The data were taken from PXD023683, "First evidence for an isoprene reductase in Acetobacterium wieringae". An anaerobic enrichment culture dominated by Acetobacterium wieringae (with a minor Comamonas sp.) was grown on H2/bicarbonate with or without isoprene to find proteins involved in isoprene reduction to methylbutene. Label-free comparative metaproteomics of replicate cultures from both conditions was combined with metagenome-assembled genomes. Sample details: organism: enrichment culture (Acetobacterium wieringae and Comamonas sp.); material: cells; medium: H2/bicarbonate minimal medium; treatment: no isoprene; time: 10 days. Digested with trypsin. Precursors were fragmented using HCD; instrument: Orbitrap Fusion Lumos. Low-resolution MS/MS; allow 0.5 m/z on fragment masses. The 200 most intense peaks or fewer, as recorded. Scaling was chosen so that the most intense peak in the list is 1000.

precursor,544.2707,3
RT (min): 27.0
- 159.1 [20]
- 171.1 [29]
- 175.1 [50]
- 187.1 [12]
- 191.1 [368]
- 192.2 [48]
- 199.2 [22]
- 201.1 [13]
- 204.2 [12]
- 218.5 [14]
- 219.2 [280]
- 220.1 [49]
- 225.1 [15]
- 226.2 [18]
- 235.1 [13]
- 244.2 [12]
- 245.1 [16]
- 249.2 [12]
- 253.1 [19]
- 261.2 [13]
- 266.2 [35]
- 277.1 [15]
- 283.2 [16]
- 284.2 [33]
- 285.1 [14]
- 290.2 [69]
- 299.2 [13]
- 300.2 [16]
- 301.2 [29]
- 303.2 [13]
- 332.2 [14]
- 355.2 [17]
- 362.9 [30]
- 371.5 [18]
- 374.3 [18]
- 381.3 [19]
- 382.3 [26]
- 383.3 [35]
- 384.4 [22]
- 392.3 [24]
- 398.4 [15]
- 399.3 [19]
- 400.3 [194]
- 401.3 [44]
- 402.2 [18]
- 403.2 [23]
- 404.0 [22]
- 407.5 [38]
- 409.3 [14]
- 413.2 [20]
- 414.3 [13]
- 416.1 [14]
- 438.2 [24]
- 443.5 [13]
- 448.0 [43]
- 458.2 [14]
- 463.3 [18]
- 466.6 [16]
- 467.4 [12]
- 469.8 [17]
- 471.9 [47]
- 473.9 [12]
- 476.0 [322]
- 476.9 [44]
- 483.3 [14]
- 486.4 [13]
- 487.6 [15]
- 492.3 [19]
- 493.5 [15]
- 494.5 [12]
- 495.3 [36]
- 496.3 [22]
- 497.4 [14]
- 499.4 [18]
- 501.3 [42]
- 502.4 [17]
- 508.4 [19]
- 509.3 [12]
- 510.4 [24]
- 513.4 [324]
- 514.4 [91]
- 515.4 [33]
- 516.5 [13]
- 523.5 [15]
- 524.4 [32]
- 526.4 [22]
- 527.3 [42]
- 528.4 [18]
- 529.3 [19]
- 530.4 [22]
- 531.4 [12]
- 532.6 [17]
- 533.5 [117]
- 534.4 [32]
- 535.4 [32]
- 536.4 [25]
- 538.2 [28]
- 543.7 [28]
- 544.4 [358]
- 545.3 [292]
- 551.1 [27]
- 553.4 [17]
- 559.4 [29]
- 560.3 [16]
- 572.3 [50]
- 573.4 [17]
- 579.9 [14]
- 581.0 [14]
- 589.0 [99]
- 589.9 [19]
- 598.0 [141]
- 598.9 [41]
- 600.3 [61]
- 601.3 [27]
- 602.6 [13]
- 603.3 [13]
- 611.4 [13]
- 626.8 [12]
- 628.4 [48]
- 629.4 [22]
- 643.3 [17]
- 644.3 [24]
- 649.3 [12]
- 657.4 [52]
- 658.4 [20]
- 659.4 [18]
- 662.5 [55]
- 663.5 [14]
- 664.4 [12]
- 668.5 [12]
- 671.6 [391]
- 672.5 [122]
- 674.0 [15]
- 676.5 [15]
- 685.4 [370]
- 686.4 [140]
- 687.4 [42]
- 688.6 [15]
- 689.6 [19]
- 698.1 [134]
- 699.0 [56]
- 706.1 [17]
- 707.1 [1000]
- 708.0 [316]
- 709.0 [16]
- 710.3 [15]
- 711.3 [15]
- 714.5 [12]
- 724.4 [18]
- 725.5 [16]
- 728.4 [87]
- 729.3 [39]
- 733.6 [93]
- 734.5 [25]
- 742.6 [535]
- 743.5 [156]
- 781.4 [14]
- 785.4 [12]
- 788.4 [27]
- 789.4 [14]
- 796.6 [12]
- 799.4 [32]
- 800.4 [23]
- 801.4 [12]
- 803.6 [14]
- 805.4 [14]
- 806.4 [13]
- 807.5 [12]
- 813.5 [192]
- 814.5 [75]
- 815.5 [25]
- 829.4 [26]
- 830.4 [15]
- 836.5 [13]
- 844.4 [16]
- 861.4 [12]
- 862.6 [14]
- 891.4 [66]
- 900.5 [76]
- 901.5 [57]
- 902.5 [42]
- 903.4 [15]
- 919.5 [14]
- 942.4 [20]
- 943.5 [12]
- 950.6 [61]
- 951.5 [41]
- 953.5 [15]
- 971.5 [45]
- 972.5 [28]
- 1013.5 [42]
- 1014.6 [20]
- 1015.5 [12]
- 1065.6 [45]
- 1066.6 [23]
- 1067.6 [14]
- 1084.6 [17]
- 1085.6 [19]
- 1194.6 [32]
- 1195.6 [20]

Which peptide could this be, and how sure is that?
FAAFEDHKGDIPQR
Estimated probability: 0.99
Also possible: nothing close

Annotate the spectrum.
175.1 y1, 191.1 a2, 219.2 b2, 290.2 b3, 382.3 y3-18, 383.3 y3-17, 400.3 y3, 401.3 y3+i, 476.0 y8^2, 513.4 y4, 514.4 y4+i, 533.5 y9^2, 589.0 y10-18^2, 598.0 y10^2, 628.4 y5, 629.4 y5+i, 671.6 y11^2, 685.4 y6, 686.4 y6+i, 698.1 y12-18^2, 707.1 y12^2, 733.6 y13-18^2, 742.6 y13^2, 813.5 y7, 814.5 y7+i, 950.6 y8, 951.5 y8+i, 1065.6 y9, 1066.6 y9+i, 1194.6 y10, 1195.6 y10+i

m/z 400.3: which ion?
The peak at m/z 400.3 comes from y3, that is, the last 3 residues (PQR), charge 1+.